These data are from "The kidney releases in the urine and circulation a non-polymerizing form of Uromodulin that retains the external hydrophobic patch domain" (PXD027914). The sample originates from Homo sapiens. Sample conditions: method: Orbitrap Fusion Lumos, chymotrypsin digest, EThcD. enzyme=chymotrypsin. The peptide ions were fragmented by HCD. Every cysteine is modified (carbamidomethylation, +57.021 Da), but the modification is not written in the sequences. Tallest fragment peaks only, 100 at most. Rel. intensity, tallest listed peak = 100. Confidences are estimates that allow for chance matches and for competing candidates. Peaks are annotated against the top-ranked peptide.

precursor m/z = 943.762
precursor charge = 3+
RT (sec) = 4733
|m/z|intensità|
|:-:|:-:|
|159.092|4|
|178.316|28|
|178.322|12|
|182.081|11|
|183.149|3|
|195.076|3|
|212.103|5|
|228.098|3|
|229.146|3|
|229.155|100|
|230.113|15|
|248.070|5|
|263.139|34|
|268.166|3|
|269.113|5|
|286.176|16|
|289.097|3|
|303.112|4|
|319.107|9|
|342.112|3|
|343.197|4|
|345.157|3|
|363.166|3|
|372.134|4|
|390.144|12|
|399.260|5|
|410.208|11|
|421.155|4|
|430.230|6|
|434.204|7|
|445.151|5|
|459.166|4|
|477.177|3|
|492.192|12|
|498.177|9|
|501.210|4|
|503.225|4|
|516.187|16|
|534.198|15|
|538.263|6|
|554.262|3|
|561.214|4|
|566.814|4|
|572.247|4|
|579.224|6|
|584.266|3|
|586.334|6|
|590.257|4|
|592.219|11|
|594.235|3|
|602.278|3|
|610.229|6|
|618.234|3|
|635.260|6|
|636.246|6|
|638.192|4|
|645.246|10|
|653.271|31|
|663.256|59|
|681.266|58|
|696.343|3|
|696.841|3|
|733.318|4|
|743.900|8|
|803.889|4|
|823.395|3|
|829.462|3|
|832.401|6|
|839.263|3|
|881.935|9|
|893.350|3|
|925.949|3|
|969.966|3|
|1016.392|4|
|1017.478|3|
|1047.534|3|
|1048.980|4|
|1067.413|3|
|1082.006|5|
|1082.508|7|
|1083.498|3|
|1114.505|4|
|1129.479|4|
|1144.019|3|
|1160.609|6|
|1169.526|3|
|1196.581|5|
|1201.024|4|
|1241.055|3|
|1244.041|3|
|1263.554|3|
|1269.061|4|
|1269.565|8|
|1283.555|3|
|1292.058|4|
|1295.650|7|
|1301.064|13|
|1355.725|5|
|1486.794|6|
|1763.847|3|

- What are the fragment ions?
  229.155 -> y2 +PL; 286.176 -> y3 +G; 343.197 -> y4 +G; 430.230 -> y5 +S; 602.278 -> y7 +GD; 733.318 -> y8 +M; 893.350 -> y9 +C; 1067.413 -> y11 +SS; 345.157 -> b3 +WGT; 586.334 -> b5 +KI; 829.462 -> b7 +KD; 1047.534 -> b9 +AM(ox); 1160.609 -> b10 +I; 696.343 -> b12²⁺ +CA; 803.889 -> b15²⁺ +GAS; 832.401 -> b16²⁺ +G; 881.935 -> b17²⁺ +V; 1048.980 -> b20²⁺ +SSC; 1114.505 -> b21²⁺ +M; 1244.041 -> b24²⁺ +GDS; 1301.064 -> b26²⁺ +GG; 268.166 -> y3-H2O; 584.266 -> y7-H2O; 823.395 -> b16-H2O²⁺; 1263.554 -> b25-H2O²⁺; 1292.058 -> b26-H2O²⁺; 212.103 -> internal GGP; 289.097 -> internal CAG; 421.155 -> internal M(ox)IC; 492.192 -> internal AM(ox)IC; 159.092 -> immonium W; 696.841 -> b12²⁺ 13C

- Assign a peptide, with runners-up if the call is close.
  WGTKIKDAM(ox)ICAGASGVSSCMGDSGGPL (99%)

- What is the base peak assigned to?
  Peak at m/z 229.155, assigned y2: the last 2 residues (PL), charge 1+.